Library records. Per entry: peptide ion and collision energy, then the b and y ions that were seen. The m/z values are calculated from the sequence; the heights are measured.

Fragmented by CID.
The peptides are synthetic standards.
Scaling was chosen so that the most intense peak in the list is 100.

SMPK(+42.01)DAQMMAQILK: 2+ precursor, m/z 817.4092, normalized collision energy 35
501.340	1	y4
572.377	1	y5
703.417	2	y6
708.373	100	y12^2+
800.361	2	b7
834.458	1	y7
962.516	1	y8
1033.553	2	y9
1062.442	1	b9
1148.580	3	y10
1374.621	1	b12
1415.739	2	y12
1487.705	1	b13

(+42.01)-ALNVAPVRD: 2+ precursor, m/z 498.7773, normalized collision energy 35
227.139	5	b2
290.146	6	y2
341.182	21	b3
385.711	13	y7^2+
432.259	16	b8^2+
440.250	84	b4
442.253	23	y8^2+
486.267	60	y4
511.287	35	b5
557.304	100	y5
656.373	8	y6
707.409	5	b7
770.416	5	y7
863.510	3	b8

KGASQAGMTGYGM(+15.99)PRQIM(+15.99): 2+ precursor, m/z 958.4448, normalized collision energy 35
660.350	18	y5
731.350	9	b8
830.368	5	y15^2+
832.398	5	b9
864.407	9	y7
875.922	27	b17^2+
894.397	100	y17^2+
1052.483	9	b11
1084.491	9	y9
1185.539	9	y10
1256.540	9	b13
1373.601	9	y12
1444.638	5	y13

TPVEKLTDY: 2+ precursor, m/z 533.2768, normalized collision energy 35
182.081	7	y1
199.108	8	b2
297.108	11	y2
298.176	10	b3
398.156	2	y3
427.219	5	b4
434.227	26	y7^2+
442.740	30	b8^2+
482.753	100	y8^2+
511.240	6	y4
555.314	3	b5
639.335	16	y5
668.398	9	b6
768.377	33	y6
769.445	22	b7
867.446	37	y7
884.472	13	b8
964.499	4	y8

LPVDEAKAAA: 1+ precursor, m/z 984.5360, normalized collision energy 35
360.224	2	y4
425.239	3	b4
431.261	2	y5
554.282	5	b5
560.304	3	y6
625.319	16	b6
675.331	5	y7
753.414	41	b7
824.451	54	b8
871.452	2	y9
895.488	100	b9

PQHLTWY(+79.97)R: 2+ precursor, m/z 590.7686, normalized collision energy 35
175.119	2	y1
226.119	25	b2
353.141	1	y4^2+
363.178	30	b3
409.683	12	y5^2+
418.149	15	y2
476.262	38	b4
478.213	83	y6^2+
503.713	3	b7^2+
542.242	50	y7^2+
577.309	9	b5
604.228	29	y3
705.276	100	y4
763.389	9	b6
818.360	62	y5
955.419	89	y6
1006.418	6	b7

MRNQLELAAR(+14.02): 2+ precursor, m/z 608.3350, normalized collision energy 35
189.135	34	y1
260.172	7	y2
287.171	3	y5^2+
288.149	19	b2
322.171	2	b5^2+
331.209	17	y3
343.713	3	y6^2+
386.692	2	b6^2+
402.192	12	b3
407.743	3	y7^2+
443.234	5	b7^2+
444.293	81	y4
464.764	10	y8^2+
478.753	13	b8^2+
514.271	9	b9^2+
530.250	8	b4
542.815	13	y9^2+
573.336	49	y5
643.334	10	b5
686.420	30	y6
772.377	66	b6
814.478	20	y7
885.461	19	b7
928.521	89	y8
956.498	38	b8
1027.535	100	b9